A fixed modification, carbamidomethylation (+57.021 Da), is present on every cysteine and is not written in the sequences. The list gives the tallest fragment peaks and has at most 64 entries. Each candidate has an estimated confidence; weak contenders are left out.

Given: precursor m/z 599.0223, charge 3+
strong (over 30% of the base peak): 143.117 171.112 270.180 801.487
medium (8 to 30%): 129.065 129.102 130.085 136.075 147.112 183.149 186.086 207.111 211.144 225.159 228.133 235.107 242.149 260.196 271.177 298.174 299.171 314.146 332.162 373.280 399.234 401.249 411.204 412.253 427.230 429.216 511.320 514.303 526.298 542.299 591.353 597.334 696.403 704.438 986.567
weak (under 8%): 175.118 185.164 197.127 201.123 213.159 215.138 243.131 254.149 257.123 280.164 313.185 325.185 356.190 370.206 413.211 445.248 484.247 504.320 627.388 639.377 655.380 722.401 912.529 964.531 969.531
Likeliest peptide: VAVLGAAGGIGQPLSMLLK - 99%
Modified residues: none | Molecular formula: C81H143N21O22S | Calculated mass: 1794.0437 Da | Explained intensity: 76% | Bonds covered: 13 of 18 | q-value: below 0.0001 | From protein: malate dehydrogenase (PTTT1_LOCUS33337, A0A8J9S8V5) | Residues: 29-47
Fragment annotation:
y1: 147.112
y2: 260.196
y3: 373.280
y4: 504.320
y5: 591.353
y6: 704.438
y7: 801.487
y7++: 401.249
y9: 986.567
b2: 171.112
b3: 270.180
b6: 511.320
b8: 639.377
b9: 696.403
y1-H2O: 129.102
y1-NH3: 130.085
y8-NH3: 912.529
y9-NH3: 969.531
a2: 143.117
internal GA: 129.065
internal PL-CO: 183.149
internal VL-CO: 185.164
internal GQ: 186.086
internal LS: 201.123
internal PL: 211.144
internal VL: 213.159
internal GGI: 228.133
internal LGA: 242.149
internal GAAG: 257.123
internal PLS-H2O: 280.164
internal PLS: 298.174
internal IGQ: 299.171
internal LGAA: 313.185
internal LSM: 332.162
internal GIGQ: 356.190
internal PLSM: 429.216
internal LSML: 445.248
internal PLSML: 542.299
internal PLSMLL: 655.380

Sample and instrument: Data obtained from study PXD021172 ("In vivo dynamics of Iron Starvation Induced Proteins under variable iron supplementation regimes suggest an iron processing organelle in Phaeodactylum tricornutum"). Sample origin: Phaeodactylum tricornutum. Experimental condition: material: cells. Digestion protease: trypsin. MS instrument: Q Exactive Plus.